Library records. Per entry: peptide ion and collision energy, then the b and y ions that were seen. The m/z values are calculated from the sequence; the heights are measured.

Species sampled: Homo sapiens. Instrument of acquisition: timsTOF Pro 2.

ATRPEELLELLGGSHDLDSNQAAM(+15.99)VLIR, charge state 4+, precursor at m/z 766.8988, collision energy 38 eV
[647.391, 580] (y5)
[718.428, 926] (y6)
[789.465, 568] (y7)
[797.415, 531] (b7)
[916.481, 852] (b17++)
[973.995, 451] (b18++)
[1039.542, 580] (b9)
[1174.080, 1000] (b22++)

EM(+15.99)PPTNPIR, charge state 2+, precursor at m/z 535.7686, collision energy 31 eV
[277.085, 388] (b2)
[385.256, 598] (y3)
[600.346, 667] (y5)
[686.281, 507] (b6)
[697.399, 411] (y6)
[794.452, 1000] (y7)

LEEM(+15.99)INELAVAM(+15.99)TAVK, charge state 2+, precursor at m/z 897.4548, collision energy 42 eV
[243.134, 723] (b2)
[317.218, 700] (y3)
[632.296, 977] (b5)
[636.339, 854] (y6)
[735.407, 584] (y7)
[746.339, 746] (b6)
[806.444, 300] (y8)
[875.382, 577] (b7)
[919.528, 485] (y9)
[1048.571, 454] (y10)
[1059.503, 1000] (b9)
[1158.571, 938] (b10)
[1162.614, 508] (y11)
[1275.698, 415] (y12)

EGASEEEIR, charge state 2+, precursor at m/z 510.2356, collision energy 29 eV
[258.108, 240] (b3)
[288.203, 275] (y2)
[417.246, 278] (y3)
[474.183, 179] (b5)
[546.288, 1000] (y4)
[603.226, 249] (b6)
[675.331, 861] (y5)
[732.268, 344] (b7)
[762.363, 442] (y6)
[833.400, 426] (y7)
[890.421, 386] (y8)

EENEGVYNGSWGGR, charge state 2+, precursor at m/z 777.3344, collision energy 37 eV
[259.092, 760] (b2)
[289.162, 250] (y3)
[475.241, 441] (y4)
[502.178, 583] (b4)
[562.273, 446] (y5)
[619.295, 274] (y6)
[658.268, 642] (b6)
[733.338, 427] (y7)
[896.401, 588] (y8)
[995.469, 392] (y9)
[1052.491, 319] (y10)
[1181.533, 544] (y11)
[1295.576, 1000] (y12)
[1322.528, 54] (b12)

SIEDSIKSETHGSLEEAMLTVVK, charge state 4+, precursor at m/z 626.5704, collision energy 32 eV
[559.381, 444] (y5)
[690.422, 843] (y6)
[761.459, 301] (y7)
[807.386, 439] (b15++)
[865.935, 345] (y16++)
[871.908, 547] (b16++)
[890.502, 144] (y8)
[907.426, 1000] (b17++)
[929.983, 484] (y17++)
[1087.554, 735] (y20++)
[1132.628, 305] (y10)

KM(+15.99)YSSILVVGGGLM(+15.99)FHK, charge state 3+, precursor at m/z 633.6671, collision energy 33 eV
[420.220, 935] (b7++)
[439.201, 457] (b3)
[587.326, 1000] (y11++)
[726.349, 583] (b6)
[839.433, 452] (b7)
[862.424, 522] (y8)
[938.502, 344] (b8)
[961.492, 557] (y9)
[1037.570, 522] (b9)
[1060.561, 174] (y10)
[1173.645, 109] (y11)

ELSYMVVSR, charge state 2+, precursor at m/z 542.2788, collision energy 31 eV
[361.219, 425] (y3)
[460.288, 990] (y4)
[493.229, 609] (b4)
[591.328, 1000] (y5)
[754.392, 507] (y6)
[822.407, 357] (b7)
[841.424, 841] (y7)
[954.508, 333] (y8)

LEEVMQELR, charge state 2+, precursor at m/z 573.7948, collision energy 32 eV
[417.246, 898] (y3)
[471.245, 864] (b4)
[545.304, 755] (y4)
[676.345, 476] (y5)
[775.413, 1000] (y6)
[904.456, 932] (y7)
[1033.498, 82] (y8)